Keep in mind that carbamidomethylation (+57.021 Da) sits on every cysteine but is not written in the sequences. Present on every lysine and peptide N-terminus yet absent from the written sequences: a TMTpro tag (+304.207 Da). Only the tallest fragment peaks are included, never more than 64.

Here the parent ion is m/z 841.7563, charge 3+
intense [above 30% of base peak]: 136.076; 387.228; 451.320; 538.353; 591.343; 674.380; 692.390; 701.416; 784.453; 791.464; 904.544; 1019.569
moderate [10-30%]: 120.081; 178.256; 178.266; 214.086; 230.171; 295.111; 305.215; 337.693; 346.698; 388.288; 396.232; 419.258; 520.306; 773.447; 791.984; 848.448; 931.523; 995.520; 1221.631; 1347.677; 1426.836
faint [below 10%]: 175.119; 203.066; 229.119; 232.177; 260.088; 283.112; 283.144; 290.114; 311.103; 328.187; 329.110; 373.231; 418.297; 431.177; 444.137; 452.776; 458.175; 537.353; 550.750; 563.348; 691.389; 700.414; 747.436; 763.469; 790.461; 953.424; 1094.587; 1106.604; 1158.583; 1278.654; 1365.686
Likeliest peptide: NTATVLDSDGSYFM[+15.9949]YSK
ID confidence: 99%
Next best: none found
Formula: C99[13C]14H173N21[15N]4O37S
Calculated mass: 2522.2496 Da
Backbone bonds with an ion: 16 of 16
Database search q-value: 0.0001
Assignments: y1 = 451.320, y2 = 538.353, y3 = 701.416, y4 = 848.448, y5 = 995.520, y6 = 1158.583, b1 = 419.258, b2 = 520.306, b3 = 591.343, b4 = 692.390, b5 = 791.464, b6 = 904.544, b7 = 1019.569, b8 = 1106.604, b9 = 1221.631, b10 = 1278.654, b11 = 1365.686, y4-CH4SO = 784.453, y5-CH4SO = 931.523, y6-CH4SO = 1094.587, b4-H2O = 674.380, b5-H2O = 773.447, b11-H2O = 1347.677, a3 = 563.348, a5 = 763.469, internal DS = 203.066, internal LD = 229.119, internal SDG = 260.088, internal FM[+15.9949] = 295.111, internal VLD = 328.187, internal LDSD = 431.177, internal YFM[+15.9949] = 458.175, F immonium = 120.081, Y immonium = 136.076, cleaved tag = 305.215

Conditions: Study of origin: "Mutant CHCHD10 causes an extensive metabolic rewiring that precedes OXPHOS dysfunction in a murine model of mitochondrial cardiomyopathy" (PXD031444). The sample analysed here came from Mus musculus. Sample details: material: heart. Proteins were subjected to digestion with trypsin. The peptide ions were fragmented by HCD; the mass spectrometer was Orbitrap Fusion Lumos.